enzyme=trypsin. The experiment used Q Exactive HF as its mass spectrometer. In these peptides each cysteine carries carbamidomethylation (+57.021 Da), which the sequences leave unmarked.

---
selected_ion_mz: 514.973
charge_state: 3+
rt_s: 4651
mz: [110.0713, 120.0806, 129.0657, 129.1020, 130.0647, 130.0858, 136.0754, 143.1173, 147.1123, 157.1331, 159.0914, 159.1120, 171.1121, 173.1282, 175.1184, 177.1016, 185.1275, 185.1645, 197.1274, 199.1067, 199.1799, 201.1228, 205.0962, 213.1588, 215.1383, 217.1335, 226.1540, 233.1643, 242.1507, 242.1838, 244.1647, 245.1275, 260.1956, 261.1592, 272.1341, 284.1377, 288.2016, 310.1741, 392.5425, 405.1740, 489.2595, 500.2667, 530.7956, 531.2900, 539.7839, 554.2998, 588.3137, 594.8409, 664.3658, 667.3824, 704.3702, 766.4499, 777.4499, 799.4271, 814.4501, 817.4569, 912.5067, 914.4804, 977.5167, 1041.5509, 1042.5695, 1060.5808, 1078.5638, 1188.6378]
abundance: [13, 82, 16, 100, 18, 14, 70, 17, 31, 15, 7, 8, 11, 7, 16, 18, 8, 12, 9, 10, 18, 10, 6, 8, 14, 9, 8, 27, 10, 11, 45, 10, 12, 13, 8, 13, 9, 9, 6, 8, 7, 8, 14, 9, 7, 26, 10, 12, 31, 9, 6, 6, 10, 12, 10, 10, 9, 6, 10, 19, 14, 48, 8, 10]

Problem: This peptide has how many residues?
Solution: Number of residues: 13.

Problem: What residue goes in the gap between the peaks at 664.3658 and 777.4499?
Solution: The gap equals 113.0841 and corresponds to leucine or isoleucine (L/I), which has a residue mass of 113.0841.

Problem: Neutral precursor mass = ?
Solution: The neutral mass is 1541.897 Da, from (m/z − 1.00728) × 3.

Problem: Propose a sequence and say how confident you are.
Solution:
1. GALIKPWIFQEIK, probability 0.99

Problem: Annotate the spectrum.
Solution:
147.1123	y1
260.1956	y2
664.3658	y5
777.4499	y6
1060.5808	y8
530.7956	y8++
594.8409	y9++
129.0657	b2
242.1507	b3
129.1020	y1-H2O
130.0858	y1-NH3
242.1838	y2-H2O
500.2667	y4-NH3
1042.5695	y8-H2O
233.1643	b5-H2O++
405.1740	int(FQE)
120.0806	Imm-F
159.0914	Imm-W

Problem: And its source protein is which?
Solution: tRNA-dihydrouridine(47) synthase [NAD(P)(+)] (A0A7M7Q619), residues 509 to 521.

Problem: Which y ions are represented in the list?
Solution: y1, y2, y5, y6, y8 and y9.